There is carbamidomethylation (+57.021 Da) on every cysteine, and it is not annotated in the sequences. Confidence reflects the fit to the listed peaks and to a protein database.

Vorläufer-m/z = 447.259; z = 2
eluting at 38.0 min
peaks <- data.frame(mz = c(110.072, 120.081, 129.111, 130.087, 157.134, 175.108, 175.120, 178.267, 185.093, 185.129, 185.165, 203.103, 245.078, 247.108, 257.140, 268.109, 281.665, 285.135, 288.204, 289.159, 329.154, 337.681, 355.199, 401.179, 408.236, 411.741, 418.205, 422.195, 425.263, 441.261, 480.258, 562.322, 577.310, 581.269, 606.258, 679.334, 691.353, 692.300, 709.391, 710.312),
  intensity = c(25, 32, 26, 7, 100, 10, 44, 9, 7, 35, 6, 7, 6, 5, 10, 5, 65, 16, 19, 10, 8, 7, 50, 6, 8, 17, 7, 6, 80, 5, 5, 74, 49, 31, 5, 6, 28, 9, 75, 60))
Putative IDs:
* ALFHHIR | secure
Modifications: none
Matched intensity: 67%
Bond coverage: 6 of 6
Organism: Rhizobium etli
Precursor neutral mass: 892.503 Da
Order not fixed by the main ion series: none
Peak labels:
ion	m/z
Imm-H	110.07
Imm-F	120.08
a2	157.13
y1	175.12
b2	185.13
internal FH-CO	257.14
y4++	281.67
internal FH	285.14
y2	288.20
y5++	355.20
y3-NH3	408.24
y6++	411.74
internal FHH	422.20
y3	425.26
y4	562.32
y5	709.39

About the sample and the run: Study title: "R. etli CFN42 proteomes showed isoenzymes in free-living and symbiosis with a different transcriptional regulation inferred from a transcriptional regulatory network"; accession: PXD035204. Organism: Rhizobium etli CFN 42. Sample details: strain: CFN42; material: free-living cells; setting: free-living culture; time: 6 h growth; medium: minimal medium with ammonium chloride and succinate. Digest: trypsin. Recorded with HCD fragmentation (instrument: LTQ).